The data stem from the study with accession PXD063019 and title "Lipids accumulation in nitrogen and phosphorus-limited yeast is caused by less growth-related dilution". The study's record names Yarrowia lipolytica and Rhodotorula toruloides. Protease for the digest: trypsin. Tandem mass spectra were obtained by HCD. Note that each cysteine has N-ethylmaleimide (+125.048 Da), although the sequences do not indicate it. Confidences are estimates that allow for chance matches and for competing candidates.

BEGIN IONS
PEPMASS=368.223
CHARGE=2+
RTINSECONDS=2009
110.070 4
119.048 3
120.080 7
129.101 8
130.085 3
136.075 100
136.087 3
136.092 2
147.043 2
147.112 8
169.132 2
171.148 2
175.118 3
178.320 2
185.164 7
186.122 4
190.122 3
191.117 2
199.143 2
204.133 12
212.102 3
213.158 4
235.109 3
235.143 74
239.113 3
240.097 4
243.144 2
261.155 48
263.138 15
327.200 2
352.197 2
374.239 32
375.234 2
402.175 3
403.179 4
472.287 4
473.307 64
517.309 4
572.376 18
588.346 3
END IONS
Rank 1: YVVLGGK, confident, 99%
Backbone bonds with an ion: 6 of 6 | Measured neutral mass: 734.431 Da | Order not fixed by the main ion series: none
Annotation: 129.101 y1-H2O, 130.085 y1-NH3, 136.075 Imm-Y, 147.112 y1, 171.148 int. VV-CO, 185.164 int. VL-CO, 186.122 y2-H2O, 199.143 int. VV, 204.133 y2, 213.158 int. VL, 235.143 a2, 243.144 y3-H2O, 261.155 y3, 263.138 b2, 327.200 int. VLGG, 374.239 y4, 473.307 y5, 572.376 y6